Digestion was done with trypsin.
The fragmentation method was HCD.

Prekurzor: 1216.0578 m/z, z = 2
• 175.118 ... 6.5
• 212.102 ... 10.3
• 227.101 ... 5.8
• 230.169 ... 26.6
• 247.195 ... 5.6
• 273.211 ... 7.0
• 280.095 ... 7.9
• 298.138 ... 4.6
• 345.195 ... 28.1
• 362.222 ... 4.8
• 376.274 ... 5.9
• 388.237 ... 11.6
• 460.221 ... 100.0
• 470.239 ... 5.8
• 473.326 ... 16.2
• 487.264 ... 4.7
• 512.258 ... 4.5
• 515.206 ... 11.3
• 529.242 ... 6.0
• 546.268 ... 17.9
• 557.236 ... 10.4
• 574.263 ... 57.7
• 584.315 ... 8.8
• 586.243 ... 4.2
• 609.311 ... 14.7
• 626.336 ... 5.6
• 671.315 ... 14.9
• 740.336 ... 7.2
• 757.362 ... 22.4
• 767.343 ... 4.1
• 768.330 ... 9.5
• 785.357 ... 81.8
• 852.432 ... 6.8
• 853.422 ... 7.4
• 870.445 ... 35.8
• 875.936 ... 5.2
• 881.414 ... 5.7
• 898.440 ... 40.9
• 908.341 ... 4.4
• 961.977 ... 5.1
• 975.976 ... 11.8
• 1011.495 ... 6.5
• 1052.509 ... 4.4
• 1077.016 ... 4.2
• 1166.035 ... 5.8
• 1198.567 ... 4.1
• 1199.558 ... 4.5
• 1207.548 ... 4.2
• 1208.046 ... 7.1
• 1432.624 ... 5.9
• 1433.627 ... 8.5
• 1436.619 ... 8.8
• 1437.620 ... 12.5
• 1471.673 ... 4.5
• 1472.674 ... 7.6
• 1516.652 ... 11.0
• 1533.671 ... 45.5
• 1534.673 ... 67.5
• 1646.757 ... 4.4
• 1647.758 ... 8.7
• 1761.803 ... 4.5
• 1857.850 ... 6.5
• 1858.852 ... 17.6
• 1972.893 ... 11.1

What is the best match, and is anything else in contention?
[+229.1629]-DDNPNLPPFQRPEAEAMC[+57.0215]T (very strong)

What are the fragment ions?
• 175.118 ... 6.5 unknown
• 212.102 ... 10.3 NP internal
• 227.101 ... 5.8 PE internal
• 230.169 ... 26.6 cleaved tag
• 247.195 ... 5.6 unknown
• 273.211 ... 7.0 unknown
• 280.095 ... 7.9 y2
• 298.138 ... 4.6 PEA internal
• 345.195 ... 28.1 b1
• 362.222 ... 4.8 unknown
• 376.274 ... 5.9 unknown
• 388.237 ... 11.6 unknown
• 460.221 ... 100.0 b2
• 470.239 ... 5.8 PPFQ internal
• 473.326 ... 16.2 unknown
• 487.264 ... 4.7 unknown
• 512.258 ... 4.5 unknown
• 515.206 ... 11.3 unknown
• 529.242 ... 6.0 unknown
• 546.268 ... 17.9 a3
• 557.236 ... 10.4 b3-NH3
• 574.263 ... 57.7 b3
• 584.315 ... 8.8 unknown
• 586.243 ... 4.2 unknown
• 609.311 ... 14.7 unknown
• 626.336 ... 5.6 PPFQR internal
• 671.315 ... 14.9 b4
• 740.336 ... 7.2 unknown
• 757.362 ... 22.4 a5
• 767.343 ... 4.1 y13++
• 768.330 ... 9.5 b5-NH3
• 785.357 ... 81.8 b5
• 852.432 ... 6.8 unknown
• 853.422 ... 7.4 unknown
• 870.445 ... 35.8 a6
• 875.936 ... 5.2 unknown
• 881.414 ... 5.7 b6-NH3
• 898.440 ... 40.9 b6
• 908.341 ... 4.4 y8
• 961.977 ... 5.1 unknown
• 975.976 ... 11.8 unknown
• 1011.495 ... 6.5 unknown
• 1052.509 ... 4.4 unknown
• 1077.016 ... 4.2 unknown
• 1166.035 ... 5.8 unknown
• 1198.567 ... 4.1 unknown
• 1199.558 ... 4.5 unknown
• 1207.548 ... 4.2 p-NH3++
• 1208.046 ... 7.1 p-NH3++ isotope
• 1432.624 ... 5.9 unknown
• 1433.627 ... 8.5 unknown
• 1436.619 ... 8.8 y12
• 1437.620 ... 12.5 y12 isotope
• 1471.673 ... 4.5 unknown
• 1472.674 ... 7.6 unknown
• 1516.652 ... 11.0 y13-NH3
• 1533.671 ... 45.5 y13
• 1534.673 ... 67.5 y13 isotope
• 1646.757 ... 4.4 y14
• 1647.758 ... 8.7 y14 isotope
• 1761.803 ... 4.5 unknown
• 1857.850 ... 6.5 y16
• 1858.852 ... 17.6 unknown
• 1972.893 ... 11.1 unknown